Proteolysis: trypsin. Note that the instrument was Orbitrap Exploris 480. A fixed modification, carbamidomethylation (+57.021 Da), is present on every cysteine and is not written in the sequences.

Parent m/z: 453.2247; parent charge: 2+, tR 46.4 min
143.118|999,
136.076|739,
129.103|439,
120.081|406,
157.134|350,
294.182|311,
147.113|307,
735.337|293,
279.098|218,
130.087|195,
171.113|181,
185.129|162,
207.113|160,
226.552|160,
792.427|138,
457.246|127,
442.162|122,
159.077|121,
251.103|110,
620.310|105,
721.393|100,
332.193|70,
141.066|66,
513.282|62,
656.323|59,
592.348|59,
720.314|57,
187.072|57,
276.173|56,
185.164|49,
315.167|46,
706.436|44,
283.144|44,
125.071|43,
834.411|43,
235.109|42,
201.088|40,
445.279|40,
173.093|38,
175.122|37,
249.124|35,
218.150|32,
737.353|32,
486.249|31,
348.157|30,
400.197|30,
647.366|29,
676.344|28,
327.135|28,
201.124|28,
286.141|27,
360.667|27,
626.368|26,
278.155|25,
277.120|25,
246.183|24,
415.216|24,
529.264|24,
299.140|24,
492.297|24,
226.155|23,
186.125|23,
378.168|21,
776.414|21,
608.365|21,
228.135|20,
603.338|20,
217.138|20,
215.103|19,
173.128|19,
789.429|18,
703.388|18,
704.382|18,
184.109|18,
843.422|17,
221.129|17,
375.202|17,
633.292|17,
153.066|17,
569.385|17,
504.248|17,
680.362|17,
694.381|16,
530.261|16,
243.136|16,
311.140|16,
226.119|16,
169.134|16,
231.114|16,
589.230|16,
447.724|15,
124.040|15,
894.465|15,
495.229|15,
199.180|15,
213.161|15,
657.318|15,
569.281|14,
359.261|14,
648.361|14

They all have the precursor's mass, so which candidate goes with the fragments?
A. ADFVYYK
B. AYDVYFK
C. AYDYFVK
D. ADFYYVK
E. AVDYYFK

Option E.

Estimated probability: 0.99
Matched peaks: imm F at 120.08, y1-H2O at 129.10, y1-NH3 at 130.09, imm Y at 136.08, a2 at 143.12, y1 at 147.11, b2 at 171.11, int(VD) at 215.10, int(DY-CO) at 251.10, y2-H2O at 276.17, int(DY) at 279.10, int(YF-CO) at 283.14, b3 at 286.14, y2 at 294.18, int(YY-CO) at 299.14, int(YF) at 311.14, int(YY) at 327.14, int(VDY) at 378.17, int(DYY) at 442.16, y3 at 457.25, int(DYYF) at 589.23, y4 at 620.31, y5 at 735.34, y6 at 834.41
Probably co-isolated: IAEFLNAK, charge 2, m/z 453.26; its peaks: b2 at 185.13, y2 at 218.15, y3 at 332.19, y4 at 445.28, y5 at 592.35, y6 at 721.39, y7 at 792.43